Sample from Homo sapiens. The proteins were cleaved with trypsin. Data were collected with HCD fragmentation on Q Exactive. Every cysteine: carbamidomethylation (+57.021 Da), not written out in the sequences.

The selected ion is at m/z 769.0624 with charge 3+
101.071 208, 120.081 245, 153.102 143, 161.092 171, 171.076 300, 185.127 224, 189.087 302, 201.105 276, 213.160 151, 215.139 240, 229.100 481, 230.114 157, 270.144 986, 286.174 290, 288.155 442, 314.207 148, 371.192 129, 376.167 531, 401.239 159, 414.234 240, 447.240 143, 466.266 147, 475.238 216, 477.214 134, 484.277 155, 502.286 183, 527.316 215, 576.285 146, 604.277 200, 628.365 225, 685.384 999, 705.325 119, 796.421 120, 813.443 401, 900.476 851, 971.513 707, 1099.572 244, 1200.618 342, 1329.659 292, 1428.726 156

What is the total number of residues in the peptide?
21 residues in total.

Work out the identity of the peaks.
y6 (685.38); b3-H2O (270.14); y8 (900.48); y9 (971.51); int. PMF (376.17); int. PM (229.10); b3 (288.16); y7 (813.44); y11 (1200.62); b2 (189.09); b2-H2O (171.08); y12 (1329.66); y2 (286.17); int. PM-CO (201.11); immonium F (120.08); y10 (1099.57); int. LT (215.14); y3 (414.23); y5 (628.37); y1 (185.13); int. PMFV (475.24); y4 (527.32); immonium Q (101.07); int. PMFVE (604.28); b5 (502.29); a2 (161.09); b4 (401.24); int. TQ (230.11); y13 (1428.73); b5-H2O (484.28); int. VL (213.16); int. TVL (314.21); int. TPMF (477.21); y7-NH3 (796.42); int. PMFVET (705.33)

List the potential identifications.
STVLTPMFVETQASQGTLQTR[Label:13C(6)15N(4)] - firm

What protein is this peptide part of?
DNA-dependent protein kinase catalytic subunit (PRKDC, P78527), residues 2599 to 2619.

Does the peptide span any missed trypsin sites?
No, none.

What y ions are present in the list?
y1, y2, y3, y4, y5, y6, y7, y8, y9, y10, y11, y12 and y13.

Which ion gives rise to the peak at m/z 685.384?
m/z 685.384 is due to y6, that is, the last 6 residues (GTLQTR), charge 1+.